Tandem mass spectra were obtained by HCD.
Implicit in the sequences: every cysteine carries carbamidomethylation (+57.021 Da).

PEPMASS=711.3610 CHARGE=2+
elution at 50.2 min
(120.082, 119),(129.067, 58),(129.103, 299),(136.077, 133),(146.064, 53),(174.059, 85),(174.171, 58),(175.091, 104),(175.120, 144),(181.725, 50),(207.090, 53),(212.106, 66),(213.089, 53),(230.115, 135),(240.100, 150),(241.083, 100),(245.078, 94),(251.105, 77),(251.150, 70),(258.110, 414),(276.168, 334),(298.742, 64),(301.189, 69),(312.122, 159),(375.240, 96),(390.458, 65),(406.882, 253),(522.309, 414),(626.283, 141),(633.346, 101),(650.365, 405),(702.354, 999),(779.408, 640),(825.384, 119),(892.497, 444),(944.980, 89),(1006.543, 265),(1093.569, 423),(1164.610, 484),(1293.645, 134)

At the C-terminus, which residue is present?
That is arginine (R).

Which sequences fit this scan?
QEASNLEQFVTR (confident, 99%)

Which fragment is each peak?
{"175.120": "y1 +R", "276.168": "y2 +T", "375.240": "y3 +V", "522.309": "y4 +F", "650.365": "y5 +Q", "779.408": "y6 +E", "892.497": "y7 +L", "1006.543": "y8 +N", "1093.569": "y9 +S", "1164.610": "y10 +A", "1293.645": "y11 +E", "258.110": "b2 +QE", "633.346": "y5-NH3", "240.100": "b2-H2O", "241.083": "b2-NH3", "312.122": "b3-NH3", "626.283": "b6-NH3", "230.115": "a2", "702.354": "parent-H2O(2+)", "120.082": "F immonium"}

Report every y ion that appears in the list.
y1, y2, y3, y4, y5, y6, y7, y8, y9, y10 and y11.